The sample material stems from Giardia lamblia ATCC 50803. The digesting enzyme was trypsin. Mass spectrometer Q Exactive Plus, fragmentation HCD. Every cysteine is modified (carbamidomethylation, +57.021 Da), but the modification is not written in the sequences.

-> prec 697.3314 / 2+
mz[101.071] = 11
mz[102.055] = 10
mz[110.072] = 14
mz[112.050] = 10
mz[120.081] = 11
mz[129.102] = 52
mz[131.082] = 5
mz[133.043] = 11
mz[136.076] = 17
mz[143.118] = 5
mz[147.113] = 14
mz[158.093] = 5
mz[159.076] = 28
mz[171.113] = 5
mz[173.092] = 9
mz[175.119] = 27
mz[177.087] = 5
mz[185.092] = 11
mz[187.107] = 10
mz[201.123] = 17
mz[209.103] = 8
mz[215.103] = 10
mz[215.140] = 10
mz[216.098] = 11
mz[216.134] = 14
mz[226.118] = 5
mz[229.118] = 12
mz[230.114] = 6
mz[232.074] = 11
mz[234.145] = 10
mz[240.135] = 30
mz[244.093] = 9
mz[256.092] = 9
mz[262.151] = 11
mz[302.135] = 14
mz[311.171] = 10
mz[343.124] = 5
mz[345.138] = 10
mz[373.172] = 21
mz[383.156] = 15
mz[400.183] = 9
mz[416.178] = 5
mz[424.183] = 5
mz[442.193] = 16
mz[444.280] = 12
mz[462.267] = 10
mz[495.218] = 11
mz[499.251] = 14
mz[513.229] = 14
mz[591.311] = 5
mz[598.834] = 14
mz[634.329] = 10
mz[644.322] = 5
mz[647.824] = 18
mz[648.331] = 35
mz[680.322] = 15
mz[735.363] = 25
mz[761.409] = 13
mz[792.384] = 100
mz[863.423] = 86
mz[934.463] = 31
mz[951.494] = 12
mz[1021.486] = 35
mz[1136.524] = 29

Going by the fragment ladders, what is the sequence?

With m/z 697.3314 and charge 2+, the precursor has a neutral mass of 1392.648 Da.

We read the y series from the C-terminus, starting from water plus a proton (19.018):
y1 175.119: +156.101 = R
y2 262.151: +87.032 = S
y4 462.267: +200.116 = a gap, perhaps L/I + S, or T + V
y5 591.311: +129.044 = E
y6 648.331: +57.020 = G
y7 735.363: +87.032 = S
y8 792.384: +57.021 = G
y9 863.423: +71.039 = A
y10 934.463: +71.040 = A
y11 1021.486: +87.023 = S
y12 1136.524: +115.038 = D
From the last y ion to the intact peptide (MH+): 257.13 = a gap, perhaps A + W, or E + K, or R + T

b ions in order from the N-terminus, measured from a proton (1.007):
b2 159.076: +158.069 = a gap, perhaps A + S, or G + T
b4 373.172: +214.096 = a gap, perhaps D + V

Joining the ladders at b 159.076 and y 1136.524: 99.06 = V

From these steps alone: [gap 158.069]VDSAAGSGE[gap 200.116]SR.

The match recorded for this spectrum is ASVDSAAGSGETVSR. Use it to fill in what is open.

158.069 Da is AS, whose residues add up to 158.069.
200.116 Da is TV, whose residues add up to 200.116.
Peptide mass: 1392.648 Da (calculated).

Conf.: 99%
Fragment assignments: {"Imm-E": 102.055, "a2": 131.082, "y1-NH3": 158.093, "b2": 159.076, "y1": 175.119, "int. SV": 187.107, "int. TV": 201.123, "int. VD": 215.103, "int. AGS": 216.098, "int. SAA": 230.114, "b3-H2O": 240.135, "y2": 262.151, "int. SVD": 302.135, "int. DSAA": 345.138, "b4": 373.172, "b5-H2O": 442.193, "y4": 462.267, "b6-H2O": 513.229, "y5": 591.311, "y6": 648.331, "y7": 735.363, "y8": 792.384, "y9": 863.423, "y10": 934.463, "y11": 1021.486, "y12": 1136.524}